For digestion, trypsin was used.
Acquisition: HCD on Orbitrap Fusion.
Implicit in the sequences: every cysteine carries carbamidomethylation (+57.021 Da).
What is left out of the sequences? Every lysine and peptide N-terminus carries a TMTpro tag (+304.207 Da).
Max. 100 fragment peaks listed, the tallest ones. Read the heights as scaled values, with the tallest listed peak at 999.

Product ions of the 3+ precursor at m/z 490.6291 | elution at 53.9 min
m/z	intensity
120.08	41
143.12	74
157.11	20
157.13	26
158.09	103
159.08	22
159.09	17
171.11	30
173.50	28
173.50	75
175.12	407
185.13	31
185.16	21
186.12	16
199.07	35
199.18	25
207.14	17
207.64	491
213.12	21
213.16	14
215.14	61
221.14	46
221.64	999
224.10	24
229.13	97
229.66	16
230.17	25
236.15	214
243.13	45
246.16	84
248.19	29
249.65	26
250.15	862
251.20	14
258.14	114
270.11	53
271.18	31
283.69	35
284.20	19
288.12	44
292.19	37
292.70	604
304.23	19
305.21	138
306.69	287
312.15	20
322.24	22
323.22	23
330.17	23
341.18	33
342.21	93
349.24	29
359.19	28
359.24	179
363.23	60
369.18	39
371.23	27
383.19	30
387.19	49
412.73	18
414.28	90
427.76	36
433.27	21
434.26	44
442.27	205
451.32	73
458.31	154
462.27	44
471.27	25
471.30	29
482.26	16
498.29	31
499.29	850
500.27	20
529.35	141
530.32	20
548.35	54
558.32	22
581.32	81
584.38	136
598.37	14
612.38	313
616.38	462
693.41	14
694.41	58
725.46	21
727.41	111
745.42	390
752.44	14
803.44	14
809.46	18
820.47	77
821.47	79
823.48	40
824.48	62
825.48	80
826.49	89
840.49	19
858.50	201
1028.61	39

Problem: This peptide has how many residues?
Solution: Its length is 11 residues.

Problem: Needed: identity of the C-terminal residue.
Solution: R, that is, arginine.

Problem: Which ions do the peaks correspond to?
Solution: 175.12 y1 +R, 246.16 y2 +A, 359.24 y3 +L, 458.31 y4 +V, 229.66 y4^2+, 529.35 y5 +A, 616.38 y6 +S, 745.42 y7 +E, 858.50 y8 +L, 1028.61 y10 +GL, 442.27 b1 +H, 221.64 b1^2+, 499.29 b2 +G, 250.15 b2^2+, 612.38 b3 +L, 306.69 b3^2+, 725.46 b4 +L, 363.23 b4^2+, 427.76 b5^2+ +E, 471.27 b6^2+ +S, 157.11 y1-H2O, 158.09 y1-NH3, 229.13 y2-NH3, 342.21 y3-NH3, 598.37 y6-H2O, 727.41 y7-H2O, 840.49 y8-H2O, 462.27 b6-H2O^2+, 414.28 a1, 471.30 a2, 584.38 a3, 143.12 GL-CO internal, 157.13 LA-CO internal, 159.08 SA internal, 171.11 GL internal, 185.13 LA internal, 185.16 VL-CO internal, 213.16 VL internal, 215.14 LE-CO internal, 243.13 LE internal, 258.14 SAV internal, 270.11 ESA-H2O internal, 284.20 GLL internal, 288.12 ESA internal, 312.15 LES-H2O internal, 330.17 LES internal, 371.23 SAVL internal, 387.19 ESAV internal, 305.21 cleaved tag

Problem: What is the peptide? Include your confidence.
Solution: HGLLESAVLAR
Confidence: 0.99